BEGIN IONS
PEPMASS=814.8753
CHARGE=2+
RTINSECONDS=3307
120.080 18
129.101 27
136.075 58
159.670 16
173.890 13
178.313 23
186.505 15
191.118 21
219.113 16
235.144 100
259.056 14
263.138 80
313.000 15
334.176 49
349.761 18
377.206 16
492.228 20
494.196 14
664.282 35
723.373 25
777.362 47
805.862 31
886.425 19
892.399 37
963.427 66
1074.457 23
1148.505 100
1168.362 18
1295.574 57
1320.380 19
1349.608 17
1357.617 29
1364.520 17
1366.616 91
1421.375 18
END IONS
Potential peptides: {"YVAFGQADLGDDETK": "near certain"}
Modified residues: none; Chemical formula: C71H105N17O27; Monoisotopic mass: 1627.7366 Da; Precursor mass error: -0.3 ppm; Explained intensity: 77%; Cleavages seen: 9 of 14; Precursor neutral mass: 1627.736 Da; Order not shown by the fragments: Y1-V2, G5-Q6, G10-D11, E13-K15
Ions assigned:
377.206 → y3
492.228 → y4
664.282 → y6
777.362 → y7
892.399 → y8
963.427 → y9
1148.505 → y11
1295.574 → y12
1366.616 → y13
263.138 → b2
334.176 → b3
129.101 → y1-18
1074.457 → y10-17
1349.608 → y13-17
235.144 → a2
805.862 → parent-18(2+)
191.118 → int AF-28
219.113 → int AF
120.080 → immonium F
136.075 → immonium Y

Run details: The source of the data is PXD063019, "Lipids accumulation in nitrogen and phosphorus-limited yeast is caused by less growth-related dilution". Organisms in this study: Yarrowia lipolytica and Rhodotorula toruloides. Recorded for this sample: strain: IFO0880; material: cells; method: label-free data-dependent acquisition, Orbitrap Fusion Lumos. Digestion: trypsin. Fragmentation method: HCD.